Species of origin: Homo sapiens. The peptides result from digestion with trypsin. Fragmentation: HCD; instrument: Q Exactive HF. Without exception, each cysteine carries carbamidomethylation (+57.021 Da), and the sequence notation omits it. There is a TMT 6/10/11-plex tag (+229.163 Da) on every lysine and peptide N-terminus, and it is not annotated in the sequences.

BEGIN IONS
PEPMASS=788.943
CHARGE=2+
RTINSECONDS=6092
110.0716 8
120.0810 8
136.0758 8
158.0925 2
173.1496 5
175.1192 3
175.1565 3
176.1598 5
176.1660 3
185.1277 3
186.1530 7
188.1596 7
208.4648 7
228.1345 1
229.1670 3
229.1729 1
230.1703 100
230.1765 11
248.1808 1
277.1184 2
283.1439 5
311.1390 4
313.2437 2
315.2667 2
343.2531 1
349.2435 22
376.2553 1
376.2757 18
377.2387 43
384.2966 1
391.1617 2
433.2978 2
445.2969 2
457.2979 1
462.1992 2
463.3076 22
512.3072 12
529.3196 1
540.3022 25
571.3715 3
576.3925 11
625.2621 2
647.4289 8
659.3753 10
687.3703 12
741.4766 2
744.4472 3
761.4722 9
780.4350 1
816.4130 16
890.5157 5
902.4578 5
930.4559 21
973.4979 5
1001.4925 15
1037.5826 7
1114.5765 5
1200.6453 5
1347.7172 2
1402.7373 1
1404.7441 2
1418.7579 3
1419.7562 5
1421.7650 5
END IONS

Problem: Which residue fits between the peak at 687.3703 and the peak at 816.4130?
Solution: The residue matching the gap of 129.0427 is glutamate (E), residue mass 129.0426.

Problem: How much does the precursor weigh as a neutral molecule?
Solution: The neutral mass is 1575.871 Da, from (m/z − 1.00728) × 2.

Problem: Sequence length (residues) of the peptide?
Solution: Residues: 9.

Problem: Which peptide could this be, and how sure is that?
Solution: FYFENALSK
Confidence: secure

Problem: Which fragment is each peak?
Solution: 230.1703 (cleaved tag), 377.2387 (b1), 540.3022 (b2), 349.2435 (a1), 463.3076 (y2), 930.4559 (b5), 376.2757 (y1), 816.4130 (b4), 1001.4925 (b6), 512.3072 (a2), 687.3703 (b3), 576.3925 (y3), 659.3753 (a3), 761.4722 (y5), 647.4289 (y4), 120.0810 (imm F), 136.0758 (imm Y), 1037.5826 (y7), 1114.5765 (b7), 283.1439 (int(YF-CO)), 973.4979 (a6), 1200.6453 (y8), 890.5157 (y6), 902.4578 (a5), 311.1390 (int(YF)), 185.1277 (int(AL)), 744.4472 (y5-NH3), 391.1617 (int(FEN)), 277.1184 (int(FE)), 462.1992 (int(FENA)), 445.2969 (y2-H2O), 780.4350 (prec-NH3 2+)

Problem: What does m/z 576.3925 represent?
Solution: The signal at m/z 576.3925 is annotated y3: the last 3 residues (LSK), charge 1+.

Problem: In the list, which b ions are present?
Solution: b1, b2, b3, b4, b5, b6 and b7.

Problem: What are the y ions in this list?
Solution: y1, y2, y3, y4, y5, y6, y7 and y8.